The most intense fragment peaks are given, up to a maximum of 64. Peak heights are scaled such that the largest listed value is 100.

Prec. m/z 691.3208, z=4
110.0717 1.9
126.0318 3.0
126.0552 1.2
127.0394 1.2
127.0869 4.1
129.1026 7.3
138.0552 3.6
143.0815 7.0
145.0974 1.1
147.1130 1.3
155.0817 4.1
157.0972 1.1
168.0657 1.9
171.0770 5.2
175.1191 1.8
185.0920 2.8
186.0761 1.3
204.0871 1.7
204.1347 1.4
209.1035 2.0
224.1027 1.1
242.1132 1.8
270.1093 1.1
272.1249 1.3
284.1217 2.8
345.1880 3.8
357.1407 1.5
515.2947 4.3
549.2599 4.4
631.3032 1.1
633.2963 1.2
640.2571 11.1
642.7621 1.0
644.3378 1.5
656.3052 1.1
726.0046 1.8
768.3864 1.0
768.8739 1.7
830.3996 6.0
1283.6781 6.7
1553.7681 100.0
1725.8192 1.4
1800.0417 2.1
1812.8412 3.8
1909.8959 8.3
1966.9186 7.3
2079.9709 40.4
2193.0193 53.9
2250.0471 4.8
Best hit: GDVGPSGP[Oxidation]P[Oxidation]GPSGDP[Oxidation]GRPGKDGEEGLP[Oxidation]GR
Certainty: 30%
Other candidates: GDVGPSGP[Oxidation]P[Oxidation]GPSGDPGRP[Oxidation]GKDGEEGLP[Oxidation]GR (30%); GDVGP[Oxidation]SGPP[Oxidation]GPSGDP[Oxidation]GRPGKDGEEGLP[Oxidation]GR (5%); GDVGP[Oxidation]SGPP[Oxidation]GPSGDPGRP[Oxidation]GKDGEEGLP[Oxidation]GR (5%)
The fragments leave the site open.
Annotation for the leading candidate: 127.0869 = int GP-28, 129.1026 = int VG-28, 143.0815 = int GP[Oxidation]-28, 155.0817 = int GP, 157.0972 = int VG, 171.0770 = int GP[Oxidation], 175.1191 = y1, 185.0920 = int PS, 224.1027 = int GPS-18, 242.1132 = int GPS, 272.1249 = b3, 284.1217 = int GP[Oxidation]P[Oxidation], 345.1880 = y3, 357.1407 = int PSGD, 515.2947 = y5, 644.3378 = y6, 656.3052 = y20^3+, 768.3864 = y15-18^2+, 768.8739 = y15-17^2+, 830.3996 = y8, 1553.7681 = y15, 1725.8192 = y17, 1812.8412 = y18, 1909.8959 = y19, 1966.9186 = y20, 2079.9709 = y21, 2193.0193 = y22, 2250.0471 = y23

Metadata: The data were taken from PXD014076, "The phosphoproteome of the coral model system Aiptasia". The sample material stems from Exaiptasia diaphana. Conditions of this sample: material: whole anemones; extract: TiO2 phosphopeptide enrichment after high pH fractionation. The sample was digested using trypsin. Note that fragments of known charge are reported as if singly charged.